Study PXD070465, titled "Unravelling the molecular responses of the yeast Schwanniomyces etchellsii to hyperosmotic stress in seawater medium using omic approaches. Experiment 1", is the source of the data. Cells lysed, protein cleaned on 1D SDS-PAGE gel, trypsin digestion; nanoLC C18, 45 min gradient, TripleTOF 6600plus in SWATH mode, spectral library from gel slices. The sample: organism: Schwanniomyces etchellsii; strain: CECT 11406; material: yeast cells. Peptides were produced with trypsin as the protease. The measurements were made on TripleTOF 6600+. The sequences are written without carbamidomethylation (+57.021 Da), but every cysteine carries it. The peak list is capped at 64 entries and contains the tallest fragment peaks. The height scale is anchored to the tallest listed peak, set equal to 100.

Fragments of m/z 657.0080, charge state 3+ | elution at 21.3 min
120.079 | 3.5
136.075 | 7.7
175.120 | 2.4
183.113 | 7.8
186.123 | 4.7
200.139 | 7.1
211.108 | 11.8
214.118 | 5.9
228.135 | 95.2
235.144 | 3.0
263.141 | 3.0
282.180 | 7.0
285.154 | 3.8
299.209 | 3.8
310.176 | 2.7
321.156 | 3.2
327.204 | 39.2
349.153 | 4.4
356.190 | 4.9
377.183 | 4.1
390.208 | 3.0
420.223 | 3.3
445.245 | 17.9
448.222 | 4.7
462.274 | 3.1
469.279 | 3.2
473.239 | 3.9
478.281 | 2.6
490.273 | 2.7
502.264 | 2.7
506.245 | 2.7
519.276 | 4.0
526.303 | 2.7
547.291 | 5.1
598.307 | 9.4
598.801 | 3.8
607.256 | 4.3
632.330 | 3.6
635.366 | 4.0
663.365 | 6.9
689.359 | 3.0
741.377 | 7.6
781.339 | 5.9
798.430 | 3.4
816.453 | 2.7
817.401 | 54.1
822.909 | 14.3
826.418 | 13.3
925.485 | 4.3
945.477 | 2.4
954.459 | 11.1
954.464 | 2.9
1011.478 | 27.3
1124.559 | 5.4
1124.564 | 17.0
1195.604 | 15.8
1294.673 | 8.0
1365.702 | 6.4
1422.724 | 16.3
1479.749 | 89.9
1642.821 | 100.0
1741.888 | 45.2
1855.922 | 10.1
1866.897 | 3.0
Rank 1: LNVYGGAVALGHPLGCSGAR (confident)
Precursor mass error: +1.1 ppm; Cleavages seen: 15 of 19; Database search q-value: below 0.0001
Annotation:
120.079 | 3.5 (?)
136.075 | 7.7 (imm. Y)
175.120 | 2.4 (y1)
183.113 | 7.8 (?)
186.123 | 4.7 (NV-CO internal)
200.139 | 7.1 (a2)
211.108 | 11.8 (b2-NH3)
214.118 | 5.9 (NV internal)
228.135 | 95.2 (b2)
235.144 | 3.0 (VY-CO internal)
263.141 | 3.0 (VY internal)
282.180 | 7.0 (?)
285.154 | 3.8 (GGAV internal)
299.209 | 3.8 (a3)
310.176 | 2.7 (b3-NH3)
321.156 | 3.2 (?)
327.204 | 39.2 (b3)
349.153 | 4.4 (YGGA internal)
356.190 | 4.9 (?)
377.183 | 4.1 (NVY internal)
390.208 | 3.0 (y4)
420.223 | 3.3 (?)
445.245 | 17.9 (?)
448.222 | 4.7 (?)
462.274 | 3.1 (a4)
469.279 | 3.2 (?)
473.239 | 3.9 (b4-NH3)
478.281 | 2.6 (?)
490.273 | 2.7 (b4)
502.264 | 2.7 (?)
506.245 | 2.7 (y10 2+)
519.276 | 4.0 (?)
526.303 | 2.7 (?)
547.291 | 5.1 (b5)
598.307 | 9.4 (y12 2+)
598.801 | 3.8 (?)
607.256 | 4.3 (y6)
632.330 | 3.6 (?)
635.366 | 4.0 (?)
663.365 | 6.9 (?)
689.359 | 3.0 (?)
741.377 | 7.6 (?)
781.339 | 5.9 (?)
798.430 | 3.4 (?)
816.453 | 2.7 (?)
817.401 | 54.1 (y8)
822.909 | 14.3 (?)
826.418 | 13.3 (?)
925.485 | 4.3 (?)
945.477 | 2.4 (?)
954.459 | 11.1 (y9)
954.464 | 2.9 (?)
1011.478 | 27.3 (y10)
1124.559 | 5.4 (?)
1124.564 | 17.0 (y11)
1195.604 | 15.8 (y12)
1294.673 | 8.0 (y13)
1365.702 | 6.4 (y14)
1422.724 | 16.3 (y15)
1479.749 | 89.9 (y16)
1642.821 | 100.0 (y17)
1741.888 | 45.2 (y18)
1855.922 | 10.1 (y19)
1866.897 | 3.0 (?)